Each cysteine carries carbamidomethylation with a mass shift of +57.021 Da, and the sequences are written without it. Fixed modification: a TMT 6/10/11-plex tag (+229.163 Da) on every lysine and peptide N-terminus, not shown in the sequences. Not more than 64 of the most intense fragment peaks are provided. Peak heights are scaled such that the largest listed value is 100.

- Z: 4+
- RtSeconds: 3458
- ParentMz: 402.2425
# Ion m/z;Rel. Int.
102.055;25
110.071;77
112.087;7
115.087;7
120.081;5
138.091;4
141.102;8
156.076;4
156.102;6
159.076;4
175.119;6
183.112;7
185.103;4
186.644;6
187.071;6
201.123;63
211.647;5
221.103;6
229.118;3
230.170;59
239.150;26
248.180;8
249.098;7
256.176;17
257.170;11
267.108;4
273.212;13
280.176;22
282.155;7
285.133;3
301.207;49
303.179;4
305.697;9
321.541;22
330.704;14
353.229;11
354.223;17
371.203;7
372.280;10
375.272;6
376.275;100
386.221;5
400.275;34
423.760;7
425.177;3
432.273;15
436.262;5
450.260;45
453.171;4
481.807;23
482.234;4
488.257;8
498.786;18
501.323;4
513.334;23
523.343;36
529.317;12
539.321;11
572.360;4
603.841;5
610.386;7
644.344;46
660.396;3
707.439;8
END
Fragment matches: 376.275 (y1 +K); 513.334 (y2 +H); 257.170 (y2++); 610.386 (y3 +P); 305.697 (y3++); 707.439 (y4 +P); 354.223 (y4++); 432.273 (y5++ +R); 481.807 (y6++ +V); 321.541 (y6+++); 539.321 (y7++ +D); 603.841 (y8++ +E); 301.207 (b1 +A); 400.275 (b2 +V); 529.317 (b3 +E); 644.344 (b4 +D); 450.260 (b6++ +VR); 498.786 (b7++ +P); 423.760 (y5-NH3++); 273.212 (a1); 372.280 (a2); 501.323 (a3); 201.123 (int. VE-CO); 229.118 (int. VE); 256.176 (int. VR); 353.229 (int. VRP); 371.203 (int. DVR); 102.055 (imm(E)); 110.071 (imm(H)); 112.087 (imm(R-NH3)); 230.170 (whole tag)
Interpretation: AVEDVRPPHK
Estimated confidence: firm
Not ruled out: none in contention
Molecular formula: C66[13C]8H122N18[15N]2O19; Mass error: +0.3 ppm; Cleavages seen: 9 of 9; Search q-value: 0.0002; Residues the ladder does not order: none

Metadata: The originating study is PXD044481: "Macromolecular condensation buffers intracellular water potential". Sample from Mus musculus. Digest: trypsin. Instrument: Q Exactive (fragmentation by HCD).